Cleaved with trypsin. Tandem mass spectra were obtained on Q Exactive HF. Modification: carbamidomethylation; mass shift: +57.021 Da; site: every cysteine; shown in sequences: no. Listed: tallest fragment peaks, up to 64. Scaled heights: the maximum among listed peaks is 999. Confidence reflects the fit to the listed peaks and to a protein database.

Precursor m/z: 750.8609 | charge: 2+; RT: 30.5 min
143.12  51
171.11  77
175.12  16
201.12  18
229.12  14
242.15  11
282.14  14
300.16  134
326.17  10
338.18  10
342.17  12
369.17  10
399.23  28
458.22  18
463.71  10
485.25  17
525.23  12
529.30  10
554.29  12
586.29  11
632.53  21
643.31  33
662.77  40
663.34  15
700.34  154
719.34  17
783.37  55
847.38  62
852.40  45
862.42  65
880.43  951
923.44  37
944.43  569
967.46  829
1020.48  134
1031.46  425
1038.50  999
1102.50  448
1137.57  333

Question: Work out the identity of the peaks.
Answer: 175.12 -> y1, 338.18 -> y2, 485.25 -> y3, 643.31 -> y5, 700.34 -> y6, 847.38 -> y7, 944.43 -> y8, 1031.46 -> y9, 1102.50 -> y10, 171.11 -> b2, 300.16 -> b3, 399.23 -> b4, 880.43 -> y8-CH4SO, 463.71 -> y8-H2O++, 967.46 -> y9-CH4SO, 1038.50 -> y10-CH4SO, 1137.57 -> y11-CH4SO, 282.14 -> b3-H2O, 783.37 -> b8-H2O, 143.12 -> a2

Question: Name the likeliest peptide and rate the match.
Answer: GIEVASPM(+15.99)GGTFYR (99%)

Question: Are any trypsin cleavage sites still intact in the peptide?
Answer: It has none.

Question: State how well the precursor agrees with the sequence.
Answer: The deviation from the calculated m/z of 750.8612 is -0.4 ppm.